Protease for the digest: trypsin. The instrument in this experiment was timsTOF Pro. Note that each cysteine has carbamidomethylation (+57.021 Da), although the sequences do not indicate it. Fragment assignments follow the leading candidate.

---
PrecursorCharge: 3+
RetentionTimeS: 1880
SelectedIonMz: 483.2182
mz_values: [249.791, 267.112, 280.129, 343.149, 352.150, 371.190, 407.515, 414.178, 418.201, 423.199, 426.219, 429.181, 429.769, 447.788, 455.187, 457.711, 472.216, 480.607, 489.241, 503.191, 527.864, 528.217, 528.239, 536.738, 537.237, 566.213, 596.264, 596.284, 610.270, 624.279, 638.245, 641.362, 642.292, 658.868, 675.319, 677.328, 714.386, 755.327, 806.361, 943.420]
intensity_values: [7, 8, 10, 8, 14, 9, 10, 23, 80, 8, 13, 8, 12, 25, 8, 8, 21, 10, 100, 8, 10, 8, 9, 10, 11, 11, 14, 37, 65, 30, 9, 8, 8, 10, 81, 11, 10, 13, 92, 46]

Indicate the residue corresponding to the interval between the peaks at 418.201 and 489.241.
The residue matching the gap of 71.040 is alanine (A), residue mass 71.037.

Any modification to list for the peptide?
No, there is none to report.

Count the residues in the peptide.
Number of residues: 12.

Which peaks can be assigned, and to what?
418.201: y4+
489.241: y5+
675.319: y6+
806.361: y7+
943.420: y8+
472.216: y8++
536.738: y9++
610.270: y10++
642.292: b5+
528.217: y9-NH3++
624.279: b5-H2O+
755.327: b6-H2O+
414.178: int(FEH)
455.187: int(HMW)
537.237: y9++ isotope

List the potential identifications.
EVFEHMWAGEGR
Posterior probability: 0.99

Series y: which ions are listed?
y4, y5, y6, y7, y8, y9 and y10.

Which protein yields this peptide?
Aspartyl/glutamyl-tRNA(Asn/Gln) amidotransferase subunit B (gatB, Q9A5L1), residues 412 to 423.

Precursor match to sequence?
Error -1.6 ppm vs. calculated m/z 483.2190.

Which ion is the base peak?
m/z 489.241 is y5+: the last 5 residues (AGEGR), charge 1+.